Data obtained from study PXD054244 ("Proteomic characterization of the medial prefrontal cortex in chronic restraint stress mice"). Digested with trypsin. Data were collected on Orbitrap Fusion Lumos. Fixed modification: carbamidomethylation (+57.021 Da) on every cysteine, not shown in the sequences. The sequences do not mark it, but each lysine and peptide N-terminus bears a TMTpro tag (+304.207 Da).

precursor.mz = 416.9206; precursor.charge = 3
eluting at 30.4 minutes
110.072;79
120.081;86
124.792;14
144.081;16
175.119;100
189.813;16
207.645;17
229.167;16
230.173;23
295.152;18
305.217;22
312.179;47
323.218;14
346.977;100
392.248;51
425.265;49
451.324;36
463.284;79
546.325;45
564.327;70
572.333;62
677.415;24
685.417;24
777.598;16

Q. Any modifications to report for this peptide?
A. None to report.

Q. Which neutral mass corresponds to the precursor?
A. Taking the proton mass 1.00728 off the m/z and then multiplying by 3 gives 1247.740 Da.

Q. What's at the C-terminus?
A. R, that is, arginine.

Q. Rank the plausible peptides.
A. SATLFIHR [0.99]

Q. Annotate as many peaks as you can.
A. 175.119 [y1] | 312.179 [y2] | 425.265 [y3] | 572.333 [y4] | 685.417 [y5] | 392.248 [b1] | 463.284 [b2] | 564.327 [b3] | 677.415 [b4] | 295.152 [y2-NH3] | 546.325 [b3-H2O] | 110.072 [H immonium] | 120.081 [F immonium] | 305.217 [tag ion]